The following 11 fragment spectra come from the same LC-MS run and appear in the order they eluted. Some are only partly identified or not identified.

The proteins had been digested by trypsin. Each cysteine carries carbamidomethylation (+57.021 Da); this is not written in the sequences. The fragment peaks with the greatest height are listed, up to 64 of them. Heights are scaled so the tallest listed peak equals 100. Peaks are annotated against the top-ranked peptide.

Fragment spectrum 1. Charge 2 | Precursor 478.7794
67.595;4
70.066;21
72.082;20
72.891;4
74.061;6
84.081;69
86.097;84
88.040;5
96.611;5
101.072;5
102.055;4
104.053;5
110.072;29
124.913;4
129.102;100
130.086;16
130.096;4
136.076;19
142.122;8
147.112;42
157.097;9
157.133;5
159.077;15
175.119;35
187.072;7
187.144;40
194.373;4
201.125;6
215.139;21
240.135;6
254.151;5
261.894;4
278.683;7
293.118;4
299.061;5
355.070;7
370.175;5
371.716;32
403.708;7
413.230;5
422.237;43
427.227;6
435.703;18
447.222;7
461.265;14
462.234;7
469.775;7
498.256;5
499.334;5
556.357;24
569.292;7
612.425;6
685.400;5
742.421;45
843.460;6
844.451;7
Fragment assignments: {"175.12": "y1 +R", "499.33": "y4 +PVK", "556.36": "y5 +G", "278.68": "y5++", "685.40": "y6 +E", "742.42": "y7 +G", "371.72": "y7++", "843.46": "y8 +T", "422.24": "y8++", "215.14": "b2 +LT", "413.23": "y8-H2O++", "254.15": "b3-H2O", "187.14": "a2", "469.78": "prec-H2O++", "159.08": "int(TG)", "187.07": "int(GE)", "70.07": "imm. P", "72.08": "imm. V", "74.06": "imm. T", "84.08": "imm. K-NH3", "86.10": "imm. L/I", "102.06": "imm. E"}
What it could be:
1. LTGEGPVKR | 95%
Chemical formula: C41H73N13O13 | Measured neutral mass: 955.544 Da

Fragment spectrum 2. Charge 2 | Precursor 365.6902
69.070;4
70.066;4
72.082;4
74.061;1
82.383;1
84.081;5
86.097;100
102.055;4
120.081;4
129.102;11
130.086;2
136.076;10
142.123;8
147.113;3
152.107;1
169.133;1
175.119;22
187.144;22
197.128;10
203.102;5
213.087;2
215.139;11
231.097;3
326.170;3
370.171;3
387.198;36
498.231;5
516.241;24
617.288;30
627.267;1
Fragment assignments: none
What it could be: no reliable match
Measured neutral mass: 729.366 Da

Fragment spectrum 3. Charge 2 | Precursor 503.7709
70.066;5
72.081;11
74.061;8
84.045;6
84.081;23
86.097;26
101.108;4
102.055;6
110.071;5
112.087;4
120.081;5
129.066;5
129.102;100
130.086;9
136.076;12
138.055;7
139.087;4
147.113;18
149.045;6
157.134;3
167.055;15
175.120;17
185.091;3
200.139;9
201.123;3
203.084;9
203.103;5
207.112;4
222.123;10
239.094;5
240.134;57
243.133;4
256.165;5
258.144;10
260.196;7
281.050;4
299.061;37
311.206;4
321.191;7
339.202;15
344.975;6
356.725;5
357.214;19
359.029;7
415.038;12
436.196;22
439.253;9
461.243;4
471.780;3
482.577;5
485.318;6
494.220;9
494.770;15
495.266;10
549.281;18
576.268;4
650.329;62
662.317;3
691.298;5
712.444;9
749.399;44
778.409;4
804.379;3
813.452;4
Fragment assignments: {"175.12": "y1 +R", "436.20": "y3 +TC", "549.28": "y4 +I", "650.33": "y5 +T", "749.40": "y6 +V", "439.25": "y7++ +K", "258.14": "b2 +EK", "357.21": "b3 +V", "240.13": "b2-H2O", "339.20": "b3-H2O", "102.06": "a1", "494.77": "prec-H2O++", "201.12": "int(VT)", "72.08": "imm. V", "74.06": "imm. T", "84.05": "imm. E-H2O", "84.08": "imm. K-NH3", "86.10": "imm. L/I", "101.11": "imm. K", "112.09": "imm. R-NH3"}
What it could be:
1. EKVTITCR | 95%
Chemical formula: C41H75N13O14S | Measured neutral mass: 1005.527 Da

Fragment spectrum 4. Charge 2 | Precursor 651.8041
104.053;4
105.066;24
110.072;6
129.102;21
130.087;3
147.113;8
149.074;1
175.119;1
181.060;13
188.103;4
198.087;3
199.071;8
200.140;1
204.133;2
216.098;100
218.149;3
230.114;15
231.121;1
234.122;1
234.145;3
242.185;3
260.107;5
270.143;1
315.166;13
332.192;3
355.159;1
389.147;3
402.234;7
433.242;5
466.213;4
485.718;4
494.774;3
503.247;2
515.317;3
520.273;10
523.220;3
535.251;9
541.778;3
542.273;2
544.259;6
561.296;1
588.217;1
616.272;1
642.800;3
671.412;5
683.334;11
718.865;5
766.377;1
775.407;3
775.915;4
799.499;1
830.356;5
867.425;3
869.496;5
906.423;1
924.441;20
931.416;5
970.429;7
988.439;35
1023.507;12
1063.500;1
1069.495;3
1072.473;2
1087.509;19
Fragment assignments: none
What it could be: not identified
Measured neutral mass: 1301.594 Da

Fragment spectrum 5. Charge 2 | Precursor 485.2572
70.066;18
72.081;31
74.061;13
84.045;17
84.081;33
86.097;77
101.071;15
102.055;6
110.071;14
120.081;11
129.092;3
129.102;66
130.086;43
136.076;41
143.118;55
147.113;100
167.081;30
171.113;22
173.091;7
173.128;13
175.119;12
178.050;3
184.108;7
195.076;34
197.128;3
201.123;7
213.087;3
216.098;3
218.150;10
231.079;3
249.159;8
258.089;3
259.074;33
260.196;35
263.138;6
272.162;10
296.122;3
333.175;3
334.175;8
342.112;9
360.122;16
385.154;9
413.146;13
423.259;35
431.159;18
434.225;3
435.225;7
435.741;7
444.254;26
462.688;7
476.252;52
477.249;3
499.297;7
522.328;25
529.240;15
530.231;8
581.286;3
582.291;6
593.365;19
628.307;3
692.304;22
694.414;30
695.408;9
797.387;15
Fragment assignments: none
What it could be: no confident match
Measured neutral mass: 968.500 Da

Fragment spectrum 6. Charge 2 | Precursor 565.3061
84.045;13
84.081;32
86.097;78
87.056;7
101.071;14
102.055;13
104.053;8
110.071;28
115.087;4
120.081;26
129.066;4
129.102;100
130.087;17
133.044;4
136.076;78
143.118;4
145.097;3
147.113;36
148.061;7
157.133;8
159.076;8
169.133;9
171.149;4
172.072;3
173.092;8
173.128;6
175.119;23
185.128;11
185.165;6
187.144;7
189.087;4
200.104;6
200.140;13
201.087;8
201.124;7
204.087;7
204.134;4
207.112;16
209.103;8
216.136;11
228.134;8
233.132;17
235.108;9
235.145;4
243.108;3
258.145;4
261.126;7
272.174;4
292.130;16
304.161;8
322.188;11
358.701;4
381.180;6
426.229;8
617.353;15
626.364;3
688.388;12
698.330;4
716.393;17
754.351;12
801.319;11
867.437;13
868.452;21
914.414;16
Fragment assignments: none
What it could be: unidentified
Measured neutral mass: 1128.598 Da

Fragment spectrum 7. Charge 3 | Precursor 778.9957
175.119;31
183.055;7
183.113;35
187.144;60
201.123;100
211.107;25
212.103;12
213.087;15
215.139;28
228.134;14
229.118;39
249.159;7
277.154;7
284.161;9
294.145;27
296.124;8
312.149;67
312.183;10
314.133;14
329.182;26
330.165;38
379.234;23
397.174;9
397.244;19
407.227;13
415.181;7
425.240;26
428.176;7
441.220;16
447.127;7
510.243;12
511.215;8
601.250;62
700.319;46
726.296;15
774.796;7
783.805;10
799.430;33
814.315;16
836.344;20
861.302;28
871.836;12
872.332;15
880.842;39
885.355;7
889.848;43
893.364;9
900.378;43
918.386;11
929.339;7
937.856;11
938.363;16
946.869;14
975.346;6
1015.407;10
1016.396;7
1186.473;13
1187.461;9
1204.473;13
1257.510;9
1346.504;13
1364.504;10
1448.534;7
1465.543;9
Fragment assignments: none
What it could be: unidentified
Measured neutral mass: 2333.965 Da

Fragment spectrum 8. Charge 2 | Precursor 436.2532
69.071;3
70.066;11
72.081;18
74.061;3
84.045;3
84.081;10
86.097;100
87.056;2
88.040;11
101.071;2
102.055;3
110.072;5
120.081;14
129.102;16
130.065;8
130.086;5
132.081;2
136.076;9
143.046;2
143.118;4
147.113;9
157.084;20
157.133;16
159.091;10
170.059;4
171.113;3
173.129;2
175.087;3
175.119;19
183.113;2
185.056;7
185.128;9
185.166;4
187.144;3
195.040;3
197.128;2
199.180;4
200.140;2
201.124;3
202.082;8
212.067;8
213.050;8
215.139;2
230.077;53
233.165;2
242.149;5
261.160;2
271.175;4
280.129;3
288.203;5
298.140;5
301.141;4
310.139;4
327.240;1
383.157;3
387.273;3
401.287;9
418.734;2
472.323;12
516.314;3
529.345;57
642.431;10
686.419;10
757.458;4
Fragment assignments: {"175.12": "y1 +R", "288.20": "y2 +L", "401.29": "y3 +I", "529.35": "y4 +Q", "642.43": "y5 +L", "230.08": "b2 +DN", "271.18": "y2-NH3", "212.07": "b2-H2O", "213.05": "b2-NH3", "88.04": "a1", "202.08": "a2", "242.15": "int(LQ)", "84.05": "imm. Q-NH3", "86.10": "imm. L/I", "87.06": "imm. N", "101.07": "imm. Q"}
What it could be:
1. DNLQILR | 85%
2. something else | 15%
Chemical formula: C37H66N12O12 | Measured neutral mass: 870.492 Da

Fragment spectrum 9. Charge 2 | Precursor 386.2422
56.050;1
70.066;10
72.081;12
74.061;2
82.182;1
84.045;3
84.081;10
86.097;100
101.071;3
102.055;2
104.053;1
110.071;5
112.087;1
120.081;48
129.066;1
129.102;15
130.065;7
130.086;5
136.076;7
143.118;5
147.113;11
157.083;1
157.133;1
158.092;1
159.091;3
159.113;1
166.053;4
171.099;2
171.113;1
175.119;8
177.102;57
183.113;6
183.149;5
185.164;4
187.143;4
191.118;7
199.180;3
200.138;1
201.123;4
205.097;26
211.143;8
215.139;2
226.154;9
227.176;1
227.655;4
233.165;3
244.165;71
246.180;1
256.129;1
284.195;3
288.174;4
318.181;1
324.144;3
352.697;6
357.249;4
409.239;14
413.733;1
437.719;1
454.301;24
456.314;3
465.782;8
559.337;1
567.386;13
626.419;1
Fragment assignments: {"147.11": "y1 +K", "244.17": "y2 +P", "357.25": "y3 +L", "454.30": "y4 +P", "227.66": "y4++", "567.39": "y5 +L", "284.20": "y5++", "205.10": "b2 +GF", "318.18": "b3 +L", "129.10": "y1-H2O", "130.09": "y1-NH3", "226.15": "y2-H2O", "177.10": "a2", "183.15": "int(LP-CO)", "211.14": "int(LP)", "70.07": "imm. P", "84.08": "imm. K-NH3", "86.10": "imm. L/I", "120.08": "imm. F"}
What it could be:
1. GFLPLPK | 65%
2. something else | 35%
Measured neutral mass: 770.470 Da

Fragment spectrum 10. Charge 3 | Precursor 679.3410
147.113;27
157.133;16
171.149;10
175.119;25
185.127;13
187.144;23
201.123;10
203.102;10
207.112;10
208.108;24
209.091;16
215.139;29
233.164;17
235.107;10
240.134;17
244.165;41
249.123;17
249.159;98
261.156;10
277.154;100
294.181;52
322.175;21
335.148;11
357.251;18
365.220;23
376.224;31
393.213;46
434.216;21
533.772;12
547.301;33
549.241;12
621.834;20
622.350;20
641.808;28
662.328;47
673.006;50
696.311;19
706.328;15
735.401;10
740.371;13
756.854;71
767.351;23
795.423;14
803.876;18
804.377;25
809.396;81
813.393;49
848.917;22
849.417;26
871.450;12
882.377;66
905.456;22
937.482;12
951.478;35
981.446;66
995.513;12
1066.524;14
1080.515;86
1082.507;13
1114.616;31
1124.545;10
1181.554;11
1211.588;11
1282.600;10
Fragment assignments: none
What it could be: not identified
Measured neutral mass: 2035.001 Da

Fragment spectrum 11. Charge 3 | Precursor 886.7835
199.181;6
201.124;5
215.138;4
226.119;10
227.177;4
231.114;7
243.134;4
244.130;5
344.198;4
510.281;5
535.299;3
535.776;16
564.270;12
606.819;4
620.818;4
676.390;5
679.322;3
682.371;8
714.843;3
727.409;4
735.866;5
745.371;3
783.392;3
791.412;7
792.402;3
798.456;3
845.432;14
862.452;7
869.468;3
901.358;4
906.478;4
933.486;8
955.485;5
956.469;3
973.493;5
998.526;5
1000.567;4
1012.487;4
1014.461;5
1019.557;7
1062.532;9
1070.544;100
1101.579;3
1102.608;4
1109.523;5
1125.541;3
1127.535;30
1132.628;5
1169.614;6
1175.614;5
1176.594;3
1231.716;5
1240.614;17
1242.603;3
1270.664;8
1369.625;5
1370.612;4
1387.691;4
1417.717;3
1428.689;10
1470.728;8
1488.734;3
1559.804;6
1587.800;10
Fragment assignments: none
What it could be: unidentified
Measured neutral mass: 2657.329 Da